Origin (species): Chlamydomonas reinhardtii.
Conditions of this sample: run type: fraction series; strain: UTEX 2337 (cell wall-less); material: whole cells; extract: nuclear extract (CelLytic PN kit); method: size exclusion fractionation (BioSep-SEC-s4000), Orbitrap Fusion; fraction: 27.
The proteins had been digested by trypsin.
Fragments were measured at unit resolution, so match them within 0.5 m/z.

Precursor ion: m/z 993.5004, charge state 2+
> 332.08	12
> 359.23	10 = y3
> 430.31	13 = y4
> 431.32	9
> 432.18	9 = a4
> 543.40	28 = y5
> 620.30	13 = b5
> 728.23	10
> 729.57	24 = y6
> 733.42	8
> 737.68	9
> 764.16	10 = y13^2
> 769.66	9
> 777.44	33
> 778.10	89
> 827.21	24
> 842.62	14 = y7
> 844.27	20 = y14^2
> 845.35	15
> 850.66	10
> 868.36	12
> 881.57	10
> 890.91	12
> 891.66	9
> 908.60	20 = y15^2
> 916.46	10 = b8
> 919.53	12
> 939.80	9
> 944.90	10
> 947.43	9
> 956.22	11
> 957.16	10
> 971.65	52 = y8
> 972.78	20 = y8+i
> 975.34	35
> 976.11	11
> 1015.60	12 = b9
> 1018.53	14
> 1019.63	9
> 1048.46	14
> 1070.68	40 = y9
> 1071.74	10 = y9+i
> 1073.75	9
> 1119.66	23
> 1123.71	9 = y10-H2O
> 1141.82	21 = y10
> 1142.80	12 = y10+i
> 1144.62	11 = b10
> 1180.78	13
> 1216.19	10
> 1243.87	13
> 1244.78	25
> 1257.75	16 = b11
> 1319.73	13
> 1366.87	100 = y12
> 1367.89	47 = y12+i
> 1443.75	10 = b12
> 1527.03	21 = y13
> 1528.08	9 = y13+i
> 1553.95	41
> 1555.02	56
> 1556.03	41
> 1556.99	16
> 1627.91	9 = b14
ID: AVEC(cam)C(cam)PQAVELWLALAR
Confidence: confident
Also possible: none in contention
Formula: C87H140N24O25S2
Calculated mass: 1984.9863 Da
Intensity explained: 46%
Protein match: PRP1 splicing factor N-terminal domain-containing protein (CHLRE_14g633650v5, A0A2K3CYX5)
Position in protein: 423-439
Protein's organism: Chlamydomonas reinhardtii
Measured neutral mass: 1984.986 Da
Order not fixed by the main ion series: A1-V2, P6-Q7, L15-R17